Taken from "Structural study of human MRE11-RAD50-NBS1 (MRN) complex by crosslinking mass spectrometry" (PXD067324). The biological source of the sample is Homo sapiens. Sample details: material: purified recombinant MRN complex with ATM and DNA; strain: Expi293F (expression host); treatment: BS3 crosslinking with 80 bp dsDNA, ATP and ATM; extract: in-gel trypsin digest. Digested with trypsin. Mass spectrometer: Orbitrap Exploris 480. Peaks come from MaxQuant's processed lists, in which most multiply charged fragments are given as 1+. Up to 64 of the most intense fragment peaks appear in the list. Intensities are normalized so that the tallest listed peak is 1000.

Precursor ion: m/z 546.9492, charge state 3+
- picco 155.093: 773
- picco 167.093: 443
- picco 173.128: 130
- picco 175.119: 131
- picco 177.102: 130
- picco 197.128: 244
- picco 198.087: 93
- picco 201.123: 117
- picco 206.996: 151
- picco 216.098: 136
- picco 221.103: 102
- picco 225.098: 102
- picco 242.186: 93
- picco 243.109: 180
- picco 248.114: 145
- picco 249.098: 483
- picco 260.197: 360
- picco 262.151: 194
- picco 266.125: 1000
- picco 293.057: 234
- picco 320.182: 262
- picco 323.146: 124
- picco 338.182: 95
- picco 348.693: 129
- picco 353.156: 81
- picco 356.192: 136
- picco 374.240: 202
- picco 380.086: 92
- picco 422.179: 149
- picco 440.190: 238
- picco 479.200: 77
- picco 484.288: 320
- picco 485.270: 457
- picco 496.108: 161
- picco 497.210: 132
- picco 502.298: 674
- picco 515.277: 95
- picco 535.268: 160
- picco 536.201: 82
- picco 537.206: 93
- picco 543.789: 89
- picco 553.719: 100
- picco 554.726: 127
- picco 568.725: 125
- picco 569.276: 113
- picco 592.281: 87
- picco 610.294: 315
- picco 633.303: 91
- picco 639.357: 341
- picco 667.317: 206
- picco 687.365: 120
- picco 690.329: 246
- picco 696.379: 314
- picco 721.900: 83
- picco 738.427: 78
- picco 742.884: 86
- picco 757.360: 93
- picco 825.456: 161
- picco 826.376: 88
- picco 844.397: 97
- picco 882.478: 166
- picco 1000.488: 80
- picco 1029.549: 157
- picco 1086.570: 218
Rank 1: HQSSIGFSVH[Carbamidomethyl]QNLK
Certainty: low, 60%
Precursor neutral mass: 1637.826 Da
Ion assignments:
y2	260.197
y3	374.240
y4	502.298
y5	696.379
y5(2+)	348.693
y7	882.478
y8	1029.549
y8(2+)	515.277
y9	1086.570
y9(2+)	543.789
y12(2+)	687.365
b2	266.125
b3	353.156
b4	440.190
b6	610.294
b7	757.360
b8	844.397
b10(2+)	569.276
b11(2+)	633.303
b12(2+)	690.329
y2-18	242.186
y4-18	484.288
y4-17	485.270
y13-17(2+)	742.884
b2-18	248.114
b2-17	249.098
b4-18	422.179
b5-18	535.268
b6-18	592.281
int SI-28	173.128
int QS-18	198.087
int SI	201.123
int QS	216.098
int QN	243.109
int H[Carbamidomethyl]Q	323.146
int QNL	356.192